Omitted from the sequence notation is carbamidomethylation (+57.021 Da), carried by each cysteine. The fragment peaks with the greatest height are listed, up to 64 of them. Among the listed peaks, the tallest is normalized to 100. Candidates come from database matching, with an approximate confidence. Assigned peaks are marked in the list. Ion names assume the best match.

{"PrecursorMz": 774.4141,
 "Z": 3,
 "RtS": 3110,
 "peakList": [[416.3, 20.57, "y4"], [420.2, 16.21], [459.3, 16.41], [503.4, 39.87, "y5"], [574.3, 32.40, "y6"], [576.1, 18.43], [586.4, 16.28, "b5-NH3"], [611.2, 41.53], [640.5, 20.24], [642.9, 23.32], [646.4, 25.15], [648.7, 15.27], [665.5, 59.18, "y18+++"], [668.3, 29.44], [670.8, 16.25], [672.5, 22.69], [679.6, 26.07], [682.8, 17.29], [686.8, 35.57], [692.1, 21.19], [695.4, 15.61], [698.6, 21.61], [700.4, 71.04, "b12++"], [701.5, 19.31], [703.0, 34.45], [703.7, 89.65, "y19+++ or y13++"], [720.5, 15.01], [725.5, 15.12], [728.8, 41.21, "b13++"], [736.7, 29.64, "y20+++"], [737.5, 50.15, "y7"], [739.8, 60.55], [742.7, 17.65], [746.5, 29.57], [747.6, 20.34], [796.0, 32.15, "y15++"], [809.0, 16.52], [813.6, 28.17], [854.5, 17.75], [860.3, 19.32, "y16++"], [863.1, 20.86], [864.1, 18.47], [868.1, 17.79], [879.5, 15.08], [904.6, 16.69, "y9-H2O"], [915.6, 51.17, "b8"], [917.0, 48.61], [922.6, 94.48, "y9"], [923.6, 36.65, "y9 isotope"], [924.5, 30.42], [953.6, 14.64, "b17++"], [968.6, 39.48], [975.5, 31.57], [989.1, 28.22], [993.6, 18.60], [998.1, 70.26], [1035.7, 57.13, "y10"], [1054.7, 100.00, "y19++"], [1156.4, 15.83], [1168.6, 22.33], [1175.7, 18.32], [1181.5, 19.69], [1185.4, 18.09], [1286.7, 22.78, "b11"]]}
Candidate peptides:
  NVNFQKAINEKLGQYASPTAK, firm
PTMs: none
Molecular formula: C103H165N29O32
Calculated monoisotopic mass: 2320.2175 Da
Precursor error: +1.3 ppm
Intensity explained: 45%
Backbone bonds with an ion: 13 of 20

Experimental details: The sample under study is from Homo sapiens. Proteolysis: trypsin. Fragmentation was carried out by CID, with LTQ Orbitrap Elite as the instrument. Low-resolution MS/MS; allow 0.5 m/z on fragment masses.